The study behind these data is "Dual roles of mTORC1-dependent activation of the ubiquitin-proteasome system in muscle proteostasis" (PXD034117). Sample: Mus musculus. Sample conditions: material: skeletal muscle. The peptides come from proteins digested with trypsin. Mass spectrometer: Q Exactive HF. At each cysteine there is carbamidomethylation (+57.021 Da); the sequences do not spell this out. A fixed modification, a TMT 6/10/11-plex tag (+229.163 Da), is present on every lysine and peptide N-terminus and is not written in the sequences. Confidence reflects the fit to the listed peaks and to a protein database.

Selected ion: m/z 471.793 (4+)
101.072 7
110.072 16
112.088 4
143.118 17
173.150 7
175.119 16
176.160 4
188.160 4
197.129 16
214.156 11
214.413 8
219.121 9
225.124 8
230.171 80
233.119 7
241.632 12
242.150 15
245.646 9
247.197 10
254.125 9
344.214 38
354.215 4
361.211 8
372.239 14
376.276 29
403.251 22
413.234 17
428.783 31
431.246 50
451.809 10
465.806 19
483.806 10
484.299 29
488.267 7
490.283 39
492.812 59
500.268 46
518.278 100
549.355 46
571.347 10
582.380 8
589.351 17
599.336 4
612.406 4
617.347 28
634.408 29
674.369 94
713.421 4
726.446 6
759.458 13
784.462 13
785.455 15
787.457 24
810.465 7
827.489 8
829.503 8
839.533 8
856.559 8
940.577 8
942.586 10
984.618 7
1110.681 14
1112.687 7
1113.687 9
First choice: NSSVGLIQLNRPK
Probability: 0.99
Modifications: only the fixed ones
Monoisotopic mass: 1883.1358 Da
Backbone bonds with an ion: 10 of 12
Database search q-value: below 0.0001
Order not shown by the fragments: N10-P12
Assigned peaks:
  518.278 b3
  674.369 b5
  230.171 cleaved tag
  492.812 y6 2+
  431.246 b2
  500.268 b3-H2O
  549.355 y7 2+
  490.283 a3
  344.214 b1
  428.783 y5 2+
  376.276 y1
  634.408 y9 2+
  484.299 y6-NH3 2+
  617.347 b4
  787.457 b6
  403.251 a2
  589.351 a4
  413.234 b2-H2O
  242.150 internal IQ
  372.239 y4 2+
  759.458 a6
  214.156 internal IQ-CO
  839.533 y5-NH3
  856.559 y5
  101.072 imm Q
  984.618 y6
  726.446 y4-NH3
  612.406 y3-NH3
  599.336 b4-H2O
  112.088 imm R-NH3